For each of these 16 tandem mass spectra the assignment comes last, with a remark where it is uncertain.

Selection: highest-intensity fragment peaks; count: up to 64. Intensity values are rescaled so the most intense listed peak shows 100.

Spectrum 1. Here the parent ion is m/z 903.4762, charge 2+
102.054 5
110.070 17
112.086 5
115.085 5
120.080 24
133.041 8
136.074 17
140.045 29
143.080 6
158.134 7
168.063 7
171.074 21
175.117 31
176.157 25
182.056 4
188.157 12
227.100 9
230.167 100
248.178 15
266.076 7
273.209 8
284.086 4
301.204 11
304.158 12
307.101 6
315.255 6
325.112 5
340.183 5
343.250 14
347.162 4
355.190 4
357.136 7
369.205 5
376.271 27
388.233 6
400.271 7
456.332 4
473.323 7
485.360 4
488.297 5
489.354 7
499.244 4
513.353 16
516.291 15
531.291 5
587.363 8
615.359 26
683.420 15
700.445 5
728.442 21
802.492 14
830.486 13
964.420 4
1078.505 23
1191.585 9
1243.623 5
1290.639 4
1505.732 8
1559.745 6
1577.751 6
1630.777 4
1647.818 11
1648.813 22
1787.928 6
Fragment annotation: 175.117 y1+ +R, 304.158 y2+ +E, 1078.505 y9+, 1191.585 y10+ +L, 1505.732 y13+ +SQV, 301.204 b1+ +(tmt)-A, 388.233 b2+ +S, 516.291 b3+ +Q, 615.359 b4+ +V, 728.442 b5+ +L, 964.420 y8-NH3+, 273.209 a1+, 488.297 a3+, 587.363 a4+, 700.445 a5+, 102.054 E immonium, 112.086 R-NH3 immonium, 230.167 intact tag
Proposed peptides:
1. (tmt)-ASQVLPW(kyn)LSSAEER [0.80]
2. something else [0.20]
Precursor neutral mass: 1804.938 Da

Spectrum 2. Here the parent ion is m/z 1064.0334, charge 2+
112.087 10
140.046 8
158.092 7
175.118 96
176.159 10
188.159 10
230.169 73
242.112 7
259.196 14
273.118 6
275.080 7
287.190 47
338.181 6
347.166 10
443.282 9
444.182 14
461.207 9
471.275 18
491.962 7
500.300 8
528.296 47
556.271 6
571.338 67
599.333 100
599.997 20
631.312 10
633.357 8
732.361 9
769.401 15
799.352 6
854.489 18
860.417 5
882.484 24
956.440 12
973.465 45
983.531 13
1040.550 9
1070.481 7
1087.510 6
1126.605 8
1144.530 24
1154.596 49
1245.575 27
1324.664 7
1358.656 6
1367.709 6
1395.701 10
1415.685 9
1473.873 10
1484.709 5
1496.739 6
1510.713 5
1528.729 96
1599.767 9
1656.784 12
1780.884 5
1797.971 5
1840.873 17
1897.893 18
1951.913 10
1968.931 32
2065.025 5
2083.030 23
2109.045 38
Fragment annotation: 175.118 y1+ +R, 347.166 y3+ +GD, 461.207 y4+ +N, 631.312 y6+ +GI, 732.361 y7+ +T, 860.417 y9+ +GA, 973.465 y10+ +P(ox), 1087.510 y11+ +N, 1144.530 y12+ +G, 1245.575 y13+ +T, 1358.656 y14+ +I, 1415.685 y15+ +G, 1528.729 y16+ +P(ox), 1599.767 y17+ +A, 1656.784 y18+ +G, 1840.873 y20+ +PS, 287.190 b1+ +(tmt)-G, 471.275 b3+ +PS, 528.296 b4+ +G, 599.333 b5+ +A, 769.401 b7+ +P(ox)G, 882.484 b8+ +I, 983.531 b9+ +T, 1040.550 b10+ +G, 1154.596 b11+ +N, 1324.664 b13+ +P(ox)G, 1395.701 b14+ +A, 1496.739 b15+ +T, 1780.884 b18+ +GIN, 158.092 y1-NH3+, 273.118 y2-NH3+, 444.182 y4-NH3+, 956.440 y10-NH3+, 1070.481 y11-NH3+, 1510.713 y16-H2O+, 259.196 a1+, 443.282 a3+, 500.300 a4+, 571.338 a5+, 854.489 a8+, 1126.605 a11+, 1367.709 a14+, 242.112 int(PSG), 556.271 int(P(ox)GITGN), 112.087 R-NH3 immonium, 230.169 intact tag
Proposed peptides:
1. (tmt)-GPSGAP(ox)GITGNP(ox)GATGINGDR [0.90]
Calculated monoisotopic mass: 2126.0555 Da | Protein: Uncharacterized protein (NEMVEDRAFT_v1g204742, A7S046) | Species: Nematostella vectensis | Precursor neutral mass: 2126.052 Da | Stretches of unproven order: P2-S3, G16-I17, G19-D20

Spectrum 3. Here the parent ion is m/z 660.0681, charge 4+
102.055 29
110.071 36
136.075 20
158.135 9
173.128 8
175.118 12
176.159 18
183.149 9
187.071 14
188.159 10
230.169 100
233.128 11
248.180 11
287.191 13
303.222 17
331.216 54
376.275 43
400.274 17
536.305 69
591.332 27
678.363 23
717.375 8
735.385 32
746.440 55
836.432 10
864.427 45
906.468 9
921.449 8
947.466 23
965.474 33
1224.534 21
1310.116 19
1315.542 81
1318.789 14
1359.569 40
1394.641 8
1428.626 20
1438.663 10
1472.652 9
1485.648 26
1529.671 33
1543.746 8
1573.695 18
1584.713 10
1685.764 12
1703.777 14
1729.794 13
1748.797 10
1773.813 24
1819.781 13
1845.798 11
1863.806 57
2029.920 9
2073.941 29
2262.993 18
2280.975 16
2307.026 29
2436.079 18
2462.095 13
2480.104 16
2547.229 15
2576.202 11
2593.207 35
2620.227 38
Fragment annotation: none made
Proposed peptides: unassigned
Precursor neutral mass: 2636.243 Da

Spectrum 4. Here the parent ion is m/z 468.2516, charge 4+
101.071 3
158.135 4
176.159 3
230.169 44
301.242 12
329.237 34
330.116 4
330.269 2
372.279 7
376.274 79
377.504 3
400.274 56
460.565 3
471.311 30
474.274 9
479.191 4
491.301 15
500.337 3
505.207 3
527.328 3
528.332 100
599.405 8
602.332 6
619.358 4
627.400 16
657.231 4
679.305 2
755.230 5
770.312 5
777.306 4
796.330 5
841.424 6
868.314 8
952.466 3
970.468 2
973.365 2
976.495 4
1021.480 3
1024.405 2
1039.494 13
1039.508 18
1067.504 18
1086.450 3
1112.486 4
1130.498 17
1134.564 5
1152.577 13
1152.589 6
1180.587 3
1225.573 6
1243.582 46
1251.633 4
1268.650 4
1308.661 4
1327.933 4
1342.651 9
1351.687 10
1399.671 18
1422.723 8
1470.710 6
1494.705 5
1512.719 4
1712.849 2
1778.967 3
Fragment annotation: 376.274 y1+ +K(tmt), 491.301 y2+ +D, 619.358 y3+ +Q, 970.468 y6+ +E(ca)LA, 1130.498 y7+ +C(cam), 1243.582 y8+ +L, 1342.651 y9+ +V, 1399.671 y10+ +G, 1470.710 y11+ +A, 329.237 b1+ +(tmt)-V, 400.274 b2+ +A, 471.311 b3+ +A, 528.332 b4+ +G, 627.400 b5+ +V, 1067.504 b8+ +LC(cam)E(ca), 1180.587 b9+ +L, 1251.633 b10+ +A, 1494.705 b12+ +QD, 474.274 y2-NH3+, 602.332 y3-NH3+, 952.466 y6-H2O+, 1112.486 y7-H2O+, 1225.573 y8-H2O+, 301.242 a1+, 372.279 a2+, 500.337 a4+, 599.405 a5+, 1039.508 a8+, 1152.589 a9+, 101.071 Q immonium, 230.169 intact tag
Proposed peptides:
1. (tmt)-VAAGVLC(cam)ELAQDK(tmt) with a calcium ion in place of two protons (+37.947 Da) (unlocalised) [0.90]
Precursor neutral mass: 1868.977 Da

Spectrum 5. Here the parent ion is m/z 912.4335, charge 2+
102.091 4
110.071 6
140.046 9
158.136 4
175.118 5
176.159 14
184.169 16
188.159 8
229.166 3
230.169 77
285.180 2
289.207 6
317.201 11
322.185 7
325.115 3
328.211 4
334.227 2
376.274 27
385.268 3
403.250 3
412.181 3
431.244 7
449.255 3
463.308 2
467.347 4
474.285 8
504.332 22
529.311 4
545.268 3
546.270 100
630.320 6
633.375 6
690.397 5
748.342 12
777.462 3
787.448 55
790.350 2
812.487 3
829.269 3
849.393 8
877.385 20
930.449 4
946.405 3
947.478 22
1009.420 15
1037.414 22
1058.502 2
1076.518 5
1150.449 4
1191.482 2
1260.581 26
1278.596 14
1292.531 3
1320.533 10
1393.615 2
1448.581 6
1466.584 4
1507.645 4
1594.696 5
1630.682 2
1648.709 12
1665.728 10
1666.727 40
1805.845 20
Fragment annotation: 376.274 y1+ +K(tmt), 504.332 y2+ +Q, 633.375 y3+ +E, 690.397 y4+ +G, 787.448 y5+ +P, 947.478 y6+ +C(cam), 1076.518 y7+ +E, 1278.596 y8+ +W(ox), 1393.615 y9+ +D, 317.201 b1+ +(tmt)-S, 431.244 b2+ +N, 546.270 b3+ +D, 748.342 b4+ +W(ox), 877.385 b5+ +E, 1037.414 b6+ +C(cam), 1191.482 b8+ +PG, 1320.533 b9+ +E, 1448.581 b10+ +Q, 930.449 y6-NH3+, 1058.502 y7-H2O+, 1260.581 y8-H2O+, 289.207 a1+, 403.250 a2+, 849.393 a5+, 1009.420 a6+, 1292.531 a9+, 412.181 int(PGEQ), 230.169 intact tag
Proposed peptides:
1. (tmt)-SNDW(ox)EC(cam)PGEQK(tmt) [0.90]
Calculated monoisotopic mass: 1822.8562 Da | Protein: Uncharacterized protein (NEMVEDRAFT_v1g207976, A7S7G8) | Species: Nematostella vectensis | Precursor neutral mass: 1822.852 Da | Stretches of unproven order: none

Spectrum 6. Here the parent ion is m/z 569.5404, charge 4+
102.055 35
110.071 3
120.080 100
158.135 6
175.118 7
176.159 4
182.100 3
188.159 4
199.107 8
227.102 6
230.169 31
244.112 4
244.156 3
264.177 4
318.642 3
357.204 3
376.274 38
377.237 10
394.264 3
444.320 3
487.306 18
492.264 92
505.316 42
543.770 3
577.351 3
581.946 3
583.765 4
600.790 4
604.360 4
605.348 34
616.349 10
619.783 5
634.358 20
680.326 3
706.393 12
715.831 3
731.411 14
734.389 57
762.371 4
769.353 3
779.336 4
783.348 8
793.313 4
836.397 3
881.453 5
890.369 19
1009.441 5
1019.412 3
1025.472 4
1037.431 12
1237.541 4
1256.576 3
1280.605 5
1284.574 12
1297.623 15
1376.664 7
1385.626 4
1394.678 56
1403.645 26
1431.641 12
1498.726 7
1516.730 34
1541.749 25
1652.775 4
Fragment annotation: none made
Proposed peptides: unassigned
Precursor neutral mass: 2274.132 Da

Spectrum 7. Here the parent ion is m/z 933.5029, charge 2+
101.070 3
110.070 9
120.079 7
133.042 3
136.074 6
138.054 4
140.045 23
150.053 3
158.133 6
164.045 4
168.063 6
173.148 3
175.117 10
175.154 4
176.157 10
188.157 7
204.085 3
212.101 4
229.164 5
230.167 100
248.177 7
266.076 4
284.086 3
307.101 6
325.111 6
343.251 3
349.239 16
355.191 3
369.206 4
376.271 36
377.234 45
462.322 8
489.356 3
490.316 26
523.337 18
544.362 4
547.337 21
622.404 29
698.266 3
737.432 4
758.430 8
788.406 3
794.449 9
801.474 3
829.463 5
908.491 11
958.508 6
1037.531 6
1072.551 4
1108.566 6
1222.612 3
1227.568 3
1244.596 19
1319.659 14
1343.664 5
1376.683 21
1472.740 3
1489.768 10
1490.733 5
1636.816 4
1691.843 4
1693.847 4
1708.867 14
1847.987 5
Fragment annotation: 376.271 y1+ +K(tmt), 523.337 y2+ +F, 622.404 y3+ +V, 737.432 y4+ +D, 794.449 y5+ +G, 908.491 y6+ +N, 1037.531 y7+ +E, 1108.566 y8+ +A, 1222.612 y9+ +N, 1319.659 y10+ +P, 1376.683 y11+ +G, 1489.768 y12+ +L, 377.234 b1+ +(tmt)-F, 490.316 b2+ +L, 547.337 b3+ +G, 758.430 b5+ +PN, 829.463 b6+ +A, 958.508 b7+ +E, 1072.551 b8+ +N, 1244.596 b10+ +GD, 1343.664 b11+ +V, 1490.733 b12+ +F, 1227.568 b10-NH3+, 349.239 a1+, 462.322 a2+, 801.474 a6+, 212.101 int(PN), 120.079 F immonium, 230.167 intact tag
Proposed peptides:
1. (tmt)-FLGPNAENGDVFK(tmt) [0.99]
Calculated monoisotopic mass: 1865.0089 Da | Precursor neutral mass: 1864.991 Da | Stretches of unproven order: none

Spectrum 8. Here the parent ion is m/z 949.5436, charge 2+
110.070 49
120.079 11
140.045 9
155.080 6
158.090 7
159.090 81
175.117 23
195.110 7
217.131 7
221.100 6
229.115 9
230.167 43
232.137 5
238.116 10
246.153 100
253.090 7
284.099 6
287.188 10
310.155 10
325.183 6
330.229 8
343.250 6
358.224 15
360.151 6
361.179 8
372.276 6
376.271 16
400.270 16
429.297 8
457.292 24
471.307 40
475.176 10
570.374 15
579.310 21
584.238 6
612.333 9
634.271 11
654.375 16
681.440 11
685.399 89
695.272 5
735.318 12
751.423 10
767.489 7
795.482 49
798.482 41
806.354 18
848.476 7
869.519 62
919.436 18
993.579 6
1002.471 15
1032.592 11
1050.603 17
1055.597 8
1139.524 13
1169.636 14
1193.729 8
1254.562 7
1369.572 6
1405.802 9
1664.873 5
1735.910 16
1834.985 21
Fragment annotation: 654.375 y7+, 751.423 y8+ +P, 848.476 y9+ +P, 287.188 b1+ +(tmt)-G, 400.270 b2+ +I, 471.307 b3+ +A, 681.440 b5+ +PL, 795.482 b6+ +N, 993.579 b8+ +PT, 1050.603 b9+ +G, 1032.592 b9-H2O+, 372.276 a2+, 767.489 a6+, 230.167 intact tag
Proposed peptides:
1. (tmt)-GIAPLNPTGPPPPSLAGL [0.99]
Calculated monoisotopic mass: 1897.0876 Da | Protein: Copine-3 (NEMVEDRAFT_v1g168144, A7S9X6) | Species: Nematostella vectensis | Precursor neutral mass: 1897.073 Da | Stretches of unproven order: P4-L5, P7-T8, P12-L18

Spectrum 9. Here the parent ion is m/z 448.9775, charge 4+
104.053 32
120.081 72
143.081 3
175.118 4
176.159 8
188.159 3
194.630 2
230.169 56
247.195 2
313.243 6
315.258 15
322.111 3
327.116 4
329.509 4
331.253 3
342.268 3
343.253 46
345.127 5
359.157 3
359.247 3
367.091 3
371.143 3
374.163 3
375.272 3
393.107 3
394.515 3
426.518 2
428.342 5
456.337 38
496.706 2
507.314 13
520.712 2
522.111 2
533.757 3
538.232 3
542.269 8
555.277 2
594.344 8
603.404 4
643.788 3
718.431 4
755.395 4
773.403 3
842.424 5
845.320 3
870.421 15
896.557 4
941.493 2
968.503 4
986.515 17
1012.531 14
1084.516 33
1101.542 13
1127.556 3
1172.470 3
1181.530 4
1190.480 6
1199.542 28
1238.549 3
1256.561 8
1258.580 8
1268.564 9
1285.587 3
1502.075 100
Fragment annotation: 507.314 y2+ +MK(tmt), 594.344 y3+ +S, 538.232 y7++, 1190.480 y8+ +D, 343.253 b1+ +(tmt)-I, 456.337 b2+ +L, 603.404 b3+ +F, 718.431 b4+ +D, 1084.516 b7+ +NVD(ca), 1199.542 b8+ +D, 359.247 y1-NH3+, 845.320 y5-NH3+, 1172.470 y8-H2O+, 1181.530 b8-H2O+, 1268.564 b9-H2O+, 315.258 a1+, 428.342 a2+, 367.091 int(NVD(ca)), 104.053 M immonium, 120.081 F immonium, 230.169 intact tag
Proposed peptides:
1. (tmt)-ILFDNVDDSMK(tmt) and a calcium ion in place of two protons (+37.947 Da), position not fixed by the fragments [0.90]
Protein: Metalloendopeptidase (NEMVEDRAFT_v1g109423, A7S8W2) | Species: Nematostella vectensis | Precursor neutral mass: 1791.881 Da

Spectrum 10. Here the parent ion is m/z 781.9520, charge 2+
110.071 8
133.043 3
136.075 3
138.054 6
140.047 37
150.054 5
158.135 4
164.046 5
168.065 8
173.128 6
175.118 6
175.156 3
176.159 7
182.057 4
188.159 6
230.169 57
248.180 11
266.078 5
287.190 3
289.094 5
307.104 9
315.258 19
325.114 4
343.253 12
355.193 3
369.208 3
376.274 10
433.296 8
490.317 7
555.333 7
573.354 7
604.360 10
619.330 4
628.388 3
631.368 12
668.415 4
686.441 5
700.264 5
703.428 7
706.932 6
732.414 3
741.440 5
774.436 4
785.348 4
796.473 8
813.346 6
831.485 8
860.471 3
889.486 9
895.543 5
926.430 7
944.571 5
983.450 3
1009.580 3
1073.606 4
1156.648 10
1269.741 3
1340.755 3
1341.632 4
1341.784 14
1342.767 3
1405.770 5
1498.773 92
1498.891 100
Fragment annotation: 376.274 y1+ +K(tmt), 433.296 y2+ +G, 490.317 y3+ +G, 604.360 y4+ +N, 703.428 y5+ +V, 831.485 y6+ +Q, 944.571 y7+ +I, 343.253 b1+ +(tmt)-I, 619.330 b3+ +M(ox)E, 732.414 b4+ +I, 860.471 b5+ +Q, 1156.648 y9-CH4SO+, 555.333 b3-CH4SO+, 668.415 b4-CH4SO+, 796.473 b5-CH4SO+, 895.543 b6-CH4SO+, 1009.580 b7-CH4SO+, 315.258 a1+, 230.169 intact tag
Proposed peptides:
1. (tmt)-IM(ox)EIQVNGGK(tmt) [0.98]
Calculated monoisotopic mass: 1561.8904 Da | Protein: 60S ribosomal protein L3 (NEMVEDRAFT_v1g237519, A7SU78) | Species: Nematostella vectensis | Precursor neutral mass: 1561.889 Da | Stretches of unproven order: M2-E3

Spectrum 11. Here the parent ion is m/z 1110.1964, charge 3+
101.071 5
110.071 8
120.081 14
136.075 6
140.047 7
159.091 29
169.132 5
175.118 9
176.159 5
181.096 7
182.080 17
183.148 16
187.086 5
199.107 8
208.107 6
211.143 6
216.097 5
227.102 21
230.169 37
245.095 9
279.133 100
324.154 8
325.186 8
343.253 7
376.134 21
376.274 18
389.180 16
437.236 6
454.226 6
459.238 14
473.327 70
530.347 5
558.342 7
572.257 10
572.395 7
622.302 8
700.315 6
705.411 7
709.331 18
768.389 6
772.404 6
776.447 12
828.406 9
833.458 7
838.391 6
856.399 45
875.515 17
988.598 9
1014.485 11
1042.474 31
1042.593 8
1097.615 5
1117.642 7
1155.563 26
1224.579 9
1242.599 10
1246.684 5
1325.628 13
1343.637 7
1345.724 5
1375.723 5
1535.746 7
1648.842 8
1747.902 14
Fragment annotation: 182.080 y1+ +Y, 279.133 y2+ +P, 459.238 b2+ +(tmt)-ND, 622.302 b3+ +Y, 709.331 b4+ +S, 856.399 b5+ +F, 1042.474 b6+ +W, 1155.563 b7+ +L, 1242.599 b8+ +S, 1343.637 b9+ +T, 389.180 y3-H2O+, 838.391 b5-H2O+, 1224.579 b8-H2O+, 1325.628 b9-H2O+, 828.406 a5+, 1014.485 a6+, 181.096 int(TP-H2O), 183.148 int(PI-CO), 199.107 int(TP), 211.143 int(PI), 216.097 int(TN), 227.102 int(PE), 245.095 int(M(ox)P), 324.154 int(PEP), 325.186 int(PVQ), 376.134 int(PMM(ox)), 437.236 int(PEPI), 454.226 int(PVQE), 572.257 int(PMM(ox)PV), 700.315 int(PMM(ox)PVQ), 101.071 Q immonium, 120.081 F immonium, 136.075 Y immonium, 159.091 W immonium, 230.169 intact tag
Proposed peptides:
1. (tmt)-NDYSFWLSTPEPIPMM(ox)PVQETNVQPY [0.20]
2. (tmt)-NDYSFWLSTPEPIPM(ox)MPVQETNVQPY [0.20]
3. (tmt)-NDYSFWLSTP(ox)EPIPMMPVQETNVQPY [0.10]
4. (tmt)-NDYSFWLSTPEP(ox)IPMMPVQETNVQPY [0.10]
5. something else [0.40]
Precursor neutral mass: 3327.567 Da

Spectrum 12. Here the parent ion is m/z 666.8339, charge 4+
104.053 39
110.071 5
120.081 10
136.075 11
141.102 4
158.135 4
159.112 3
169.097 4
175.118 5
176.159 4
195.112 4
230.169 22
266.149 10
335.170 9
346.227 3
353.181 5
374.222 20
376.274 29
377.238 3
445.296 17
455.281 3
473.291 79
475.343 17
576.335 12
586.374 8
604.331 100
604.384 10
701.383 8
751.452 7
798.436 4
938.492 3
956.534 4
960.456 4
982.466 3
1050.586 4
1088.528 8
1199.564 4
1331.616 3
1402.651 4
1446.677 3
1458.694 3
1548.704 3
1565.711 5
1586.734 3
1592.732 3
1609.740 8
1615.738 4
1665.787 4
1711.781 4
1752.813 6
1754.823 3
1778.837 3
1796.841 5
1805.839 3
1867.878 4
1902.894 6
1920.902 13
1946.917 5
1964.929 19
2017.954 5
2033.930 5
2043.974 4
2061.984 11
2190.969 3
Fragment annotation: 376.274 y1+ +K(tmt), 475.343 y2+ +V, 604.384 y3+ +E, 751.452 y4+ +F, 1050.586 y7+ +PAM, 1446.677 y11+, 1609.740 y12+ +Y, 982.466 y16++, 374.222 b2+ +(tmt)-GS, 473.291 b3+ +V, 604.331 b4+ +M, 701.383 b5+ +P, 798.436 b6+ +P, 1711.781 b15+, 586.374 y3-H2O+, 1199.564 y8-H2O+, 1946.917 y16-NH3+, 455.281 b3-H2O+, 938.492 b8-H2O+, 346.227 a2+, 445.296 a3+, 576.335 a4+, 141.102 int(PA-CO), 169.097 int(PA), 195.112 int(PP), 266.149 int(PPA), 353.181 int(PPAS), 104.053 M immonium, 120.081 F immonium, 136.075 Y immonium, 230.169 intact tag
Proposed peptides:
1. (tmt)-GSVMPPASVYAGTEPAMFEVK(tmt) and a calcium ion in place of two protons (+37.947 Da), position not fixed by the fragments [0.90]
Protein: Tudor domain-containing protein (NEMVEDRAFT_v1g248107, A7SYL7) | Species: Nematostella vectensis | Precursor neutral mass: 2663.306 Da

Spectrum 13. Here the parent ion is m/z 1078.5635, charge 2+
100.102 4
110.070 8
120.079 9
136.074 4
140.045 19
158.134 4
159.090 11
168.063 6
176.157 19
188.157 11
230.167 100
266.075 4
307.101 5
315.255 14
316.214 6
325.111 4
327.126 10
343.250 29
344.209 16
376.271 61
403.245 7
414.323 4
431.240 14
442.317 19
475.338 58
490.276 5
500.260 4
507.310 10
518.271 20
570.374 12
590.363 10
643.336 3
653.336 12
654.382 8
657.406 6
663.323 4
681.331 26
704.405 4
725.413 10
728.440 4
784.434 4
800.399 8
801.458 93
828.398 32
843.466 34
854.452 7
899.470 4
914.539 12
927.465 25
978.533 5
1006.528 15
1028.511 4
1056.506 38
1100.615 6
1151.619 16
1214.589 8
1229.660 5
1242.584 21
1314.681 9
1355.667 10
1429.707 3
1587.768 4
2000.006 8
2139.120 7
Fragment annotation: 376.271 y1+ +K(tmt), 475.338 y2+ +V, 590.363 y3+ +N(deam), 704.405 y4+ +N, 801.458 y5+ +P, 914.539 y6+ +I, 1100.615 y7+ +W, 1229.660 y8+ +E, 344.209 b1+ +(tmt)-N, 431.240 b2+ +S, 518.271 b3+ +S, 681.331 b4+ +Y, 828.398 b5+ +F, 927.465 b6+ +V, 1056.506 b7+ +E, 1242.584 b8+ +W, 1355.667 b9+ +I, 784.434 y5-NH3+, 500.260 b3-H2O+, 663.323 b4-H2O+, 316.214 a1+, 403.245 a2+, 490.276 a3+, 653.336 a4+, 800.399 a5+, 899.470 a6+, 1028.511 a7+, 1214.589 a8+, 327.126 int(PNN(deam)), 120.079 F immonium, 136.074 Y immonium, 159.090 W immonium, 230.167 intact tag
Proposed peptides:
1. (tmt)-NSSYFVEWIPNN(deam)VK(tmt) [0.99]
Calculated monoisotopic mass: 2155.1356 Da | Precursor neutral mass: 2155.112 Da | Stretches of unproven order: none

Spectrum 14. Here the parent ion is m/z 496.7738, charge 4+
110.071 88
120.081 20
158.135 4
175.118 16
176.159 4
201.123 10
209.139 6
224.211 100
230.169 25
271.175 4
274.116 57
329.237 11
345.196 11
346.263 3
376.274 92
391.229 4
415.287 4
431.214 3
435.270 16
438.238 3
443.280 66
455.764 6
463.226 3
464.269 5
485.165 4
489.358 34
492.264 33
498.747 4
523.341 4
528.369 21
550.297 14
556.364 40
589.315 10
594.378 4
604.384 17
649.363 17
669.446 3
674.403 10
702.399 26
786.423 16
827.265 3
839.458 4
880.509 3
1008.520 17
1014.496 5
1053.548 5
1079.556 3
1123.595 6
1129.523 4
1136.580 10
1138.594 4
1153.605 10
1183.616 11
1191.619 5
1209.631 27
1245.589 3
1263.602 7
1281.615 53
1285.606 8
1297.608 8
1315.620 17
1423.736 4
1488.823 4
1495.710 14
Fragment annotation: 376.274 y1+ +K(tmt), 489.358 y2+ +I, 604.384 y3+ +D, 1129.523 y8+, 1315.620 y10+ +SV, 329.237 b1+ +(tmt)-V, 443.280 b2+ +N, 556.364 b3+ +I, 669.446 b4+ +L, 1008.520 b7+ +SVD(k), 1079.556 b8+ +A, 1281.615 b10+ +SD, 1495.710 b12+ +VD, 1297.608 y10-H2O+, 1263.602 b10-H2O+, 415.287 a2+, 528.369 a3+, 492.264 precursor-H2O++++, 201.123 int(LS), 230.169 intact tag
Proposed peptides:
1. (tmt)-VNILSVDASDVDIK(tmt) with a potassium ion in place of a proton (+37.956 Da); the site is not settled [0.90]
Precursor neutral mass: 1983.066 Da

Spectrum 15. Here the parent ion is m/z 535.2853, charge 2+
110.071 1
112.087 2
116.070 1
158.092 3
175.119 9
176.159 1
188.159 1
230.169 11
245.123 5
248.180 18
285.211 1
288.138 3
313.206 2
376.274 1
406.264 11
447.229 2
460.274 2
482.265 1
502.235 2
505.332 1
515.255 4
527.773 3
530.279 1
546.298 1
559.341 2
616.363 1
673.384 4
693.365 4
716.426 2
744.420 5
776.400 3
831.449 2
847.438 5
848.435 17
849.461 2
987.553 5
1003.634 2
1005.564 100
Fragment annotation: 175.119 y1+ +R, 447.229 y5+, 546.298 y6+ +V, 693.365 y7+ +F, 158.092 y1-NH3+, 245.123 y2-NH3+, 460.274 b2-CH4SO+, 559.341 b3-CH4SO+, 616.363 b4-CH4SO+, 673.384 b5-CH4SO+, 744.420 b6-CH4SO+, 112.087 R-NH3 immonium, 230.169 intact tag
Proposed peptides:
1. (tmt)-M(ox)FVGGASR [0.90]
Calculated monoisotopic mass: 1068.5589 Da | Protein: Uncharacterized protein (NEMVEDRAFT_v1g243450, A7S7W7) | Species: Nematostella vectensis | Precursor neutral mass: 1068.556 Da | Stretches of unproven order: G4-S7

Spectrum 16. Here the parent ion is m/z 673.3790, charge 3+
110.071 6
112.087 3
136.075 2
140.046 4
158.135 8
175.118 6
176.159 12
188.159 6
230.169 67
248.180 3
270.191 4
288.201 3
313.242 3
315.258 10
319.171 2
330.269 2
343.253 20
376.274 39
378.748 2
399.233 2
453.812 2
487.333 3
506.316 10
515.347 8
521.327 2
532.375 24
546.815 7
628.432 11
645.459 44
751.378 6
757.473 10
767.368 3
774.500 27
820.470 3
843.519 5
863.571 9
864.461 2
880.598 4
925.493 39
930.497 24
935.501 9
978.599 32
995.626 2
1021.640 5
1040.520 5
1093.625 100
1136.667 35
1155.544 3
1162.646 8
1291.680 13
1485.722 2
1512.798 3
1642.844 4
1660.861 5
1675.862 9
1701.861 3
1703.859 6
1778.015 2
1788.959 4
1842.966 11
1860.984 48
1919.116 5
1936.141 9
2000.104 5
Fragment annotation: 376.274 y1+ +K(tmt), 532.375 y2+ +R, 645.459 y3+ +L, 774.500 y4+ +E, 925.493 y5+ +C(triox), 1040.520 y6+ +D, 1155.544 y7+ +D, 1512.798 y8+ +K(tmt), 1675.862 y9+ +Y, 343.253 b1+ +(tmt)-I, 506.316 b2+ +Y, 863.571 b3+ +K(tmt), 978.599 b4+ +D, 1093.625 b5+ +D, 1642.844 b9+, 515.347 y2-NH3+, 628.432 y3-NH3+, 757.473 y4-NH3+, 378.748 y4-H2O++, 315.258 a1+, 270.191 int(LR), 399.233 int(ELR), 521.327 int(YK(tmt)), 751.378 int(YK(tmt)DD), 112.087 R-NH3 immonium, 136.075 Y immonium, 230.169 intact tag
Proposed peptides:
1. (tmt)-IYK(tmt)DDC(triox)ELRK(tmt) [0.90]
Calculated monoisotopic mass: 2017.1123 Da | Protein: Kazal-like domain-containing protein (NEMVEDRAFT_v1g113718, A7SCV7) | Species: Nematostella vectensis | Precursor neutral mass: 2017.115 Da | Stretches of unproven order: none

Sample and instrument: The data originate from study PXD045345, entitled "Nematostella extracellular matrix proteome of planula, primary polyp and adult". The sample was taken from Nematostella vectensis. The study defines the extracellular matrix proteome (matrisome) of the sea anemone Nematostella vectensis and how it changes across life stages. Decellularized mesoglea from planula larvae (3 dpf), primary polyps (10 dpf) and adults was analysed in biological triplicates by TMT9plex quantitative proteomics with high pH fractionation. Digest: trypsin. Data were collected on Q Exactive.